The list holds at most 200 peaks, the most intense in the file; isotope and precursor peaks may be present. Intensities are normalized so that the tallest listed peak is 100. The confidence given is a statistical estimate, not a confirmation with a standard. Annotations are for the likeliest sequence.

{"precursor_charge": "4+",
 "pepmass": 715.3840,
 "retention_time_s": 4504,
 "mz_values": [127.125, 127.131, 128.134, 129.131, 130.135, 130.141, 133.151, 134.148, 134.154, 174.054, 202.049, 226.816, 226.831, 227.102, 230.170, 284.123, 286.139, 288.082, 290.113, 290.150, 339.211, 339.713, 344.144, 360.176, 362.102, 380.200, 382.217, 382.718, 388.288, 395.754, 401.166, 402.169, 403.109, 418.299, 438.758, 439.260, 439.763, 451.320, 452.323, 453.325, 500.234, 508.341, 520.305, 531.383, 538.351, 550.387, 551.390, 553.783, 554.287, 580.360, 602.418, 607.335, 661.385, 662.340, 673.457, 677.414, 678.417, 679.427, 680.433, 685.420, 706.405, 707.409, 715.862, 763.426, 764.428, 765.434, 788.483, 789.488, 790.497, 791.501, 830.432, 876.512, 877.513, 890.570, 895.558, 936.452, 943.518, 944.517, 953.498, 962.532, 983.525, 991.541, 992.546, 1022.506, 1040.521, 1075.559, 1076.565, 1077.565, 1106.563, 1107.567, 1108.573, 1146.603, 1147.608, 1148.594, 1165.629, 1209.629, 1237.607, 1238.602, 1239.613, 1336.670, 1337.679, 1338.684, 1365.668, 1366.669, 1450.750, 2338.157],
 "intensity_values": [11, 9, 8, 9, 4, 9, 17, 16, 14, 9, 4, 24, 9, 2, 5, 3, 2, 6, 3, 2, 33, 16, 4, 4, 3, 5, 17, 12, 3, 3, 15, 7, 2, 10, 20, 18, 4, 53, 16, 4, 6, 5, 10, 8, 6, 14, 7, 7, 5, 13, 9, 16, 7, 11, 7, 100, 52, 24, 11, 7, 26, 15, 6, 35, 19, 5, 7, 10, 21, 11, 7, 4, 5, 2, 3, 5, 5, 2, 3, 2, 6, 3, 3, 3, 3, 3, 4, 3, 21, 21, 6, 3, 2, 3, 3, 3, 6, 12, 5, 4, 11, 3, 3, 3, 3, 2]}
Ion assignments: reporter = 127.125 | reporter = 127.131 | reporter = 128.134 | reporter = 129.131 | reporter = 130.135 | reporter = 130.141 | reporter = 133.151 | reporter = 134.148 | reporter = 134.154 | y(1) = 451.320 | y(1) isotope = 452.323 | y(1) 2nd isotope = 453.325 | a(2) = 520.305 | y(2) = 538.351 | b(3) = 662.340 | y(3) = 685.420 | b(5) = 830.432 | y(5) = 895.558 | b(6) = 943.518 | b(6) isotope = 944.517
Assignment: [+304.2071]-QDNPAIPDAPQPATGADPLFSK[+304.2071] [very likely, 90%]
Modified residues: a TMTpro tag on the N-terminus and a TMTpro tag on K22
Molecular formula: C115[13C]14H202N28[15N]4O40
Theoretical neutral mass: 2857.5107 Da
Mass error: -1.3 ppm
Protein: Protease (Bd3087, Q6MIR3)
Location: 115-136
Species: Bdellovibrio bacteriovorus
Measured neutral mass: 2857.507 Da
Residues the ladder does not order: Q1-N3, P4-A5, P7-D17, P18-L19

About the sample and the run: The sample comes from Bdellovibrio bacteriovorus HD100. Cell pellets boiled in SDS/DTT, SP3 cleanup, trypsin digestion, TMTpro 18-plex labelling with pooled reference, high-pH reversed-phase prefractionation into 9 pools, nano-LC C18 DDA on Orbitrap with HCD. Sample details: strain: HD100 and K-12 MG1655; material: cell pellet; genotype: wild type; medium: Ca/HEPES buffer. Proteolysis: trypsin. Note that the instrument was Orbitrap Fusion Lumos.